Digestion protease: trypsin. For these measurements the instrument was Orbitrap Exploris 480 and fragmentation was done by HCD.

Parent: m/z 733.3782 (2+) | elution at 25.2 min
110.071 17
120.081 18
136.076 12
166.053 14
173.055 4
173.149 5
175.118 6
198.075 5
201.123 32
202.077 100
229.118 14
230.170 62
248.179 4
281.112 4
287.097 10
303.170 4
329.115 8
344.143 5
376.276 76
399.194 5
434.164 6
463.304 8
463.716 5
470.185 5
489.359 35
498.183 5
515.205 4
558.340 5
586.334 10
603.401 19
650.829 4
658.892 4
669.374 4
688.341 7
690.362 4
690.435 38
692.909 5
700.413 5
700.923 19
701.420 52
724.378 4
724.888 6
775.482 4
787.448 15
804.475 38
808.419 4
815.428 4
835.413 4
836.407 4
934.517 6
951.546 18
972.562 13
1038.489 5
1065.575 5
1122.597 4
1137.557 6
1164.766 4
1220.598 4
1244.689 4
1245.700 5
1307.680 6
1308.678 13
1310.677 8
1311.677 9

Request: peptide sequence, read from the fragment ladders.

The precursor ion at m/z 733.3782 carries charge 2+, so its neutral mass is 1464.742 Da.

y series read C-terminus first; origin at water plus a proton (19.018):
y1 376.276: +357.258 = K(+229.16)
y2 489.359: +113.083 = L/I
y3 603.401: +114.042 = N
y4 690.435: +87.034 = S
y5 804.475: +114.040 = N
y6 951.546: +147.071 = F
y7 1065.575: +114.029 = N
y8 1122.597: +57.022 = G
Remainder from the last y ion to MH+: 343.15 = a gap, left open

With a proton (1.007) as the starting point, the b ladder from the N-terminus reads:
b2 229.118: +228.111 = a gap that could be D + L/I, or E + V, or M + P
b3 344.143: +115.025 = D
b5 515.205: +171.062 = a gap that could be G + N

Putting the steps together: <228.111>DGNFNSNLK[TMT6plex]. This is not a full sequence. Mass does not tell L from I, so L stands for either.

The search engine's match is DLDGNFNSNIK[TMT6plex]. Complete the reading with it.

228.111 Da is DL, whose residues add up to 228.111.
Total: 1464.741 Da calculated, 1464.742 Da from the precursor.

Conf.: firm, 99%
Annotated peaks:
- 120.08: imm. F
- 173.06: int. DG
- 201.12: a2
- 229.12: b2
- 230.17: intact tag
- 287.10: int. DGN
- 344.14: b3
- 376.28: y1
- 434.16: int. DGNF
- 489.36: y2
- 498.18: b5-NH3
- 515.21: b5
- 603.40: y3
- 690.44: y4
- 724.38: parent-H2O++
- 787.45: y5-NH3
- 804.48: y5
- 934.52: y6-NH3
- 951.55: y6
- 1065.58: y7
- 1122.60: y8
- 1220.60: y9-NH3